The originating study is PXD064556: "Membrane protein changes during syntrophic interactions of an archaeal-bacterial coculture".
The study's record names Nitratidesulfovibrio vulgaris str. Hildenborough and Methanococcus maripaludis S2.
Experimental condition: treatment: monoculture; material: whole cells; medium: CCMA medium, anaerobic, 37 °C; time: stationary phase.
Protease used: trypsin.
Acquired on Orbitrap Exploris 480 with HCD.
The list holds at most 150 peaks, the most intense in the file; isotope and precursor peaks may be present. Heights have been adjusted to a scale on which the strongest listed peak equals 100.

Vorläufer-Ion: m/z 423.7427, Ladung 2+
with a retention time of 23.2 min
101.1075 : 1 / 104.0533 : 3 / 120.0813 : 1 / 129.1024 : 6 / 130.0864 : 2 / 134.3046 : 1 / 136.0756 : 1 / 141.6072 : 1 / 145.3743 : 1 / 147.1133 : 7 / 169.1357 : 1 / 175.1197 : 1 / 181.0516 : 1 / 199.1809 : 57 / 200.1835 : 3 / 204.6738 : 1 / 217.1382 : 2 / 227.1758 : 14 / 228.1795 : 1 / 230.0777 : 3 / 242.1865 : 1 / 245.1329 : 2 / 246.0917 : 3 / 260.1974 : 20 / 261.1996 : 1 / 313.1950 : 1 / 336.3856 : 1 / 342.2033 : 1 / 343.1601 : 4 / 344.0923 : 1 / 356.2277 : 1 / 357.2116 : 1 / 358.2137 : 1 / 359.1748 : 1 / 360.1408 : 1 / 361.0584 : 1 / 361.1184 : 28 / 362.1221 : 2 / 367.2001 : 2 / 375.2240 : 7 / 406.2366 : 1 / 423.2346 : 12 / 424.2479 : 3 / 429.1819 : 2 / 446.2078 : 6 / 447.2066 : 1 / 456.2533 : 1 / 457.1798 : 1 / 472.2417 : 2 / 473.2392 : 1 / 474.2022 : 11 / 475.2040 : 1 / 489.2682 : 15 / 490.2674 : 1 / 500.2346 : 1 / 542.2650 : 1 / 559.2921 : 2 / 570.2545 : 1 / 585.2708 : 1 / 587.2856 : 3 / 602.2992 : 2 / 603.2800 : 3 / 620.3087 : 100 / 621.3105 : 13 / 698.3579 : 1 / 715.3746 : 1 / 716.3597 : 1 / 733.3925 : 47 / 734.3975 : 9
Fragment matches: 147.1133 y1+ | 260.1974 y2+ | 375.2240 y3+ | 489.2682 y4+ | 620.3087 y5+ | 733.3925 y6+ | 367.2001 y6++ | 227.1758 b2+ | 587.2856 b5+ | 129.1024 y1-H2O+ | 130.0864 y1-NH3+ | 242.1865 y2-H2O+ | 357.2116 y3-H2O+ | 472.2417 y4-NH3+ | 602.2992 y5-H2O+ | 603.2800 y5-NH3+ | 716.3597 y6-NH3+ | 570.2545 b5-NH3+ | 199.1809 a2+ | 559.2921 a5+ | 217.1382 int. LM-CO | 230.0777 int. ND | 245.1329 int. LM | 246.0917 int. MN | 343.1601 int. NDL | 359.1748 int. LMN | 361.1184 int. MND | 474.2022 int. LMND | 101.1075 imm K | 104.0533 imm M | 200.1835 a2+ isotope | 228.1795 b2+ isotope | 261.1996 y2+ isotope | 362.1221 int. MND isotope | 475.2040 int. LMND isotope | 490.2674 y4+ isotope | 621.3105 y5+ isotope | 734.3975 y6+ isotope
First choice: LLMNDLK (0.99)
Modified residues: none
Molecular formula: C37H67N9O11S
Bond coverage: 6 of 6
Protein match: Digeranylgeranylglycerophospholipid reductase (MMP0388, Q6M083)
Residues whose order the peaks leave open: none